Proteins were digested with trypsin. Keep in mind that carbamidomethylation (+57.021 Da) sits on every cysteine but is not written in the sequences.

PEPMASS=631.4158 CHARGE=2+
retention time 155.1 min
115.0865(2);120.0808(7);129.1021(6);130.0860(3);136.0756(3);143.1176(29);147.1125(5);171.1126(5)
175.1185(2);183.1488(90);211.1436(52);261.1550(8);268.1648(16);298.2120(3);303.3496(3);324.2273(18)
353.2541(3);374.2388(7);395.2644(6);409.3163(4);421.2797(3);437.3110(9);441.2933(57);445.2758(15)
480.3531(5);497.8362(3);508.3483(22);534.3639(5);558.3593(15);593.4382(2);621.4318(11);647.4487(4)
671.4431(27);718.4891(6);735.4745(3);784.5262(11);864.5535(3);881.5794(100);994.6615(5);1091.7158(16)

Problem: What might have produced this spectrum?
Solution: GIPLPLLIAINK
Probability correct: 0.99

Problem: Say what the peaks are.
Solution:
m/z 129.1021: y1-18
m/z 130.0860: y1-17
m/z 143.1176: a2
m/z 147.1125: y1
m/z 171.1126: b2
m/z 183.1488: internal IP-28
m/z 211.1436: internal IP
m/z 261.1550: y2
m/z 268.1648: b3
m/z 298.2120: internal LIA
m/z 324.2273: internal IPL
m/z 374.2388: y3
m/z 421.2797: internal IPLP
m/z 437.3110: internal LPLL
m/z 441.2933: y8^2+
m/z 445.2758: y4
m/z 497.8362: y9^2+
m/z 508.3483: internal PLLIA
m/z 534.3639: internal PLPLL
m/z 558.3593: y5
m/z 621.4318: internal PLLIAI
m/z 647.4487: internal PLPLLI
m/z 671.4431: y6
m/z 784.5262: y7
m/z 864.5535: y8-17
m/z 881.5794: y8
m/z 994.6615: y9
m/z 1091.7158: y10

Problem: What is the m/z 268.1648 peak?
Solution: The signal at m/z 268.1648 corresponds to b3, namely the first 3 residues (GIP), charge 1+.

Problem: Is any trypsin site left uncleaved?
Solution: There are none.

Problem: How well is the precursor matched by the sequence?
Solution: By calculation the m/z is 631.4157, which means an error of +0.1 ppm.

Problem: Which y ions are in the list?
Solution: y1, y2, y3, y4, y5, y6, y7, y8, y9 and y10.